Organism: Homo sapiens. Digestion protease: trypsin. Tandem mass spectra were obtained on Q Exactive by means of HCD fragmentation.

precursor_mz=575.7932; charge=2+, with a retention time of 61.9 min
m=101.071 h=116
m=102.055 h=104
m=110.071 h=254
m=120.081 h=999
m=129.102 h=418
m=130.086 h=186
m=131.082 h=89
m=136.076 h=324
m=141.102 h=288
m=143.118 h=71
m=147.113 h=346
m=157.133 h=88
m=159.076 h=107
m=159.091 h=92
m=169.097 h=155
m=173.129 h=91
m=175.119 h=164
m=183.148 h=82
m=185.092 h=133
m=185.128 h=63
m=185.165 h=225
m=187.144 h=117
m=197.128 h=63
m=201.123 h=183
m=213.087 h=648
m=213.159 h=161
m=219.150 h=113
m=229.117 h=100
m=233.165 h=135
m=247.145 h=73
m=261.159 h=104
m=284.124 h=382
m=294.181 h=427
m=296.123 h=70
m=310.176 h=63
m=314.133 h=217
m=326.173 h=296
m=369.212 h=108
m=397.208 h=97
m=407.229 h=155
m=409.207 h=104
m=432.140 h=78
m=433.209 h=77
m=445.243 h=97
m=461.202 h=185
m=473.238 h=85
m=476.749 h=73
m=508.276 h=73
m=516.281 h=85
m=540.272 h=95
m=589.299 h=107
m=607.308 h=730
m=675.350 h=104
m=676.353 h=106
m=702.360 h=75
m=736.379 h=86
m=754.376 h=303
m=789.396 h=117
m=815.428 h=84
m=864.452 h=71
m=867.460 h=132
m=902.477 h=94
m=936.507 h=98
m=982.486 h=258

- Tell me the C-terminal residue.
  K (lysine).

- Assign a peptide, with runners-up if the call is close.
  - APDLFPTDFK 0.99

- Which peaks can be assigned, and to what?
  120.081 [immonium F], 129.102 [y1-H2O], 130.086 [y1-NH3], 141.102 [a2], 147.113 [y1], 169.097 [b2], 185.092 [int. PD-CO], 201.123 [int. DL-CO], 213.087 [int. PD], 229.117 [int. DL], 233.165 [int. LF-CO], 261.159 [int. LF], 284.124 [b3], 294.181 [y2], 296.123 [int. PTD-H2O], 314.133 [int. PTD], 326.173 [int. PDL], 369.212 [a4], 397.208 [b4], 409.207 [y3], 461.202 [int. FPTD], 473.238 [int. PDLF], 540.272 [y9²⁺], 589.299 [y5-H2O], 607.308 [y5], 754.376 [y6], 867.460 [y7], 982.486 [y8]

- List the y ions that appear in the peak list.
  y1, y2, y3, y5, y6, y7, y8 and y9.

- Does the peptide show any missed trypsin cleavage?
  Zero.

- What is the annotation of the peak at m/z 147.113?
  m/z 147.113 is due to y1, that is, the last residue (K), charge 1+.